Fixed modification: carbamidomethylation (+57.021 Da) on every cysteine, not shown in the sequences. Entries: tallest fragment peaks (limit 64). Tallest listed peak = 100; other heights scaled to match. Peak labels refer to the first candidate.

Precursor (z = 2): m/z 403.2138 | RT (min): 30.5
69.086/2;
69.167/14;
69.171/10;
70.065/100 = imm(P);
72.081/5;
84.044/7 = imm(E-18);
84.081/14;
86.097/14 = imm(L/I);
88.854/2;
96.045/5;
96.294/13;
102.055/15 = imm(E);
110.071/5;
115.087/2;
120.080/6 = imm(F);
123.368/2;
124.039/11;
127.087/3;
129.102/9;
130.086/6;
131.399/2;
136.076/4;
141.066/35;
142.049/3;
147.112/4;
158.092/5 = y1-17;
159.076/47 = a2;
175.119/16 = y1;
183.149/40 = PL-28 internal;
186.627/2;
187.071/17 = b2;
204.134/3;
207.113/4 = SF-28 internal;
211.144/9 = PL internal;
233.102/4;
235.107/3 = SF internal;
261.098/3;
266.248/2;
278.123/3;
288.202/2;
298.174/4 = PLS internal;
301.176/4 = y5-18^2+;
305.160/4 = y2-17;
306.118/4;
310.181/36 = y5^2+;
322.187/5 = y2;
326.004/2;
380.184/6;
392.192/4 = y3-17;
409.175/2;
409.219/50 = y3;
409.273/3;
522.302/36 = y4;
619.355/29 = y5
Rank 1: GEPLSFR, probability 0.99
Formula: C36H56N10O11
Calculated monoisotopic mass: 804.4130 Da
Mass error: +0.1 ppm
Measured neutral mass: 804.413 Da
Residues whose order the peaks leave open: G1-E2

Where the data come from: The specimen is from Escherichia coli. The digest was prepared with trypsin. Mass spectrometer: Q Exactive. Fragmentation method: HCD.